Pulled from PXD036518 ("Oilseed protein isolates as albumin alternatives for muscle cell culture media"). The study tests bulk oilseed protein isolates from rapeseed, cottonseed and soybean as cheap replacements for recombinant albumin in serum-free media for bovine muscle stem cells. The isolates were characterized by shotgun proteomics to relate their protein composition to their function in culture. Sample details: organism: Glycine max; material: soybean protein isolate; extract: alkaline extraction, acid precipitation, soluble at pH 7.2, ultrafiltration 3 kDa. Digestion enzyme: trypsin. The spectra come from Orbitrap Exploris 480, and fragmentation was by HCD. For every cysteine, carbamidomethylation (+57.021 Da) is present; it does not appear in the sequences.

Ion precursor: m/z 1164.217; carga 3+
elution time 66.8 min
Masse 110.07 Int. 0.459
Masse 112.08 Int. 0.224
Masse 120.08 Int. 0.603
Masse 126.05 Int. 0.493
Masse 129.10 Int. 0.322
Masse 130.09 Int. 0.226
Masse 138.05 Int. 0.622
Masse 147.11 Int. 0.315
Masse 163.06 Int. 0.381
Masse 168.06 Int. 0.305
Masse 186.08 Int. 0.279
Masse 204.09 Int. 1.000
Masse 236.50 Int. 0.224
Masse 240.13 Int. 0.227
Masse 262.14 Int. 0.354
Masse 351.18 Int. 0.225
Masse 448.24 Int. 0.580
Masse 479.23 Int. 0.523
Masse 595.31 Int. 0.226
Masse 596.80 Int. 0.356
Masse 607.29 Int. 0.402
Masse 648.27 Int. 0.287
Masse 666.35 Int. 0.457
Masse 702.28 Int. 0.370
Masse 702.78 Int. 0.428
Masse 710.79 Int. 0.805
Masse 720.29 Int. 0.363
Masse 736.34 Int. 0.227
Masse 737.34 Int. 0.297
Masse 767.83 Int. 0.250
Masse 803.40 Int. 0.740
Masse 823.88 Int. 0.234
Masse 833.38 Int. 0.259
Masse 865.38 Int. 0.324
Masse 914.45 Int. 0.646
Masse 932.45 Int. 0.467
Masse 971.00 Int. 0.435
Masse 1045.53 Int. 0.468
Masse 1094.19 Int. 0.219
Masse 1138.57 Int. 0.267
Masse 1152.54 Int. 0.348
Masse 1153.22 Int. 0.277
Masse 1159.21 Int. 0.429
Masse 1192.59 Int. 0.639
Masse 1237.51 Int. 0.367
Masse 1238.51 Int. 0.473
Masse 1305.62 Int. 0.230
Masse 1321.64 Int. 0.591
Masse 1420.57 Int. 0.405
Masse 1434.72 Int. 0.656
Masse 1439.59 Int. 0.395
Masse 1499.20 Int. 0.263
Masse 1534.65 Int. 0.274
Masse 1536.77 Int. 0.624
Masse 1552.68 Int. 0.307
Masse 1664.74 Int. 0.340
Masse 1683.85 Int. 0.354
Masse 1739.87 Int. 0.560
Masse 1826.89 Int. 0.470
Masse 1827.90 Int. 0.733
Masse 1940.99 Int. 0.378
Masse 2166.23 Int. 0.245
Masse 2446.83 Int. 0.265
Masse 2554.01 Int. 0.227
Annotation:
y1 +K	147.11
y2 +D	262.14
y4 +SV	448.24
y5 +F	595.31
y6 +A	666.35
y7 +H	803.40
y8 +E	932.45
y9 +L	1045.53
y10 +F	1192.59
y10 2+	596.80
y11 +E	1321.64
y12 +L	1434.72
y15 +GFT	1739.87
y16 +S	1826.89
b3 +GK[Formyl]H	351.18
b4 +Q	479.23
b5 +Q	607.29
b6 +E	736.34
b7 +E	865.38
b10 +ENE	1237.51
b15	1664.74
y1-H2O	129.10
y1-NH3	130.09
b13-H2O	1420.57
b13-H2O 2+	710.79
b14-NH3	1534.65
b14-NH3 2+	767.83
b15-H2O 2+	823.88
imm(H)	110.07
imm(F)	120.08
b10 M+1	1238.51
y16 M+1	1827.90
Potential peptides:
1. GK[Formyl]HQQEEENEGGSILSGFTLEFLEHAFSVDK - 0.90
Modifications: formylation on K2; Formula: C153H228N40O54; Theoretical neutral mass: 3489.6325 Da; Bond coverage: 19 of 30; Protein match: Glycinin G1 (GY1, P04776); Location: 207-237; Protein's organism: Glycine max; Residues the ladder does not order: G1-H3, E8-E10, G11-L15, G17-T19, S28-V29